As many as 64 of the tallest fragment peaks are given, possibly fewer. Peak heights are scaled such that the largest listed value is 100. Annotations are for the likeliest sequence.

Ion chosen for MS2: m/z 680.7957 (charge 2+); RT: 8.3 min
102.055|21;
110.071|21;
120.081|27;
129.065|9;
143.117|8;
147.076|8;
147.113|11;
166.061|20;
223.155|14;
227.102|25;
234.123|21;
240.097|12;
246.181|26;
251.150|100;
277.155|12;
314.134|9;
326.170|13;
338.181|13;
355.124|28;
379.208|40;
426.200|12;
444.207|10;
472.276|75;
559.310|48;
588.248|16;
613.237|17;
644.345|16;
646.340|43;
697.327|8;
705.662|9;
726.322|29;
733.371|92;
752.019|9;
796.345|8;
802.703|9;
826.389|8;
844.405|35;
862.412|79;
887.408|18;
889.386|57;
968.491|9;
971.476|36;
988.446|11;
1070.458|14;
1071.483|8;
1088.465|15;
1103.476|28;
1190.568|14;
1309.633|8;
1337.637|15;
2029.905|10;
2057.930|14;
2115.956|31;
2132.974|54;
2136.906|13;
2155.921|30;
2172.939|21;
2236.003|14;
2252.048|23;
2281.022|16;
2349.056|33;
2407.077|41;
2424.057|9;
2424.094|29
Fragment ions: 102.055 (a1), 240.097 (b2-H2O), 338.181 (y2), 355.124 (b3-H2O), 613.237 (y4), 726.322 (y5), 889.386 (y6), 988.446 (y7), 1103.476 (y8)
Interpretation: EQDVYIC[Carbamidomethyl]DYR
Certainty: fairly confident
Elemental formula: C58H85N15O21S
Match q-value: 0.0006
Measured neutral mass: 1359.577 Da

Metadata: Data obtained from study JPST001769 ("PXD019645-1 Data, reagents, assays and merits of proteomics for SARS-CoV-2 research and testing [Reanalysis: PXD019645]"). For digestion, trypsin was used. Acquired on Orbitrap Fusion Lumos.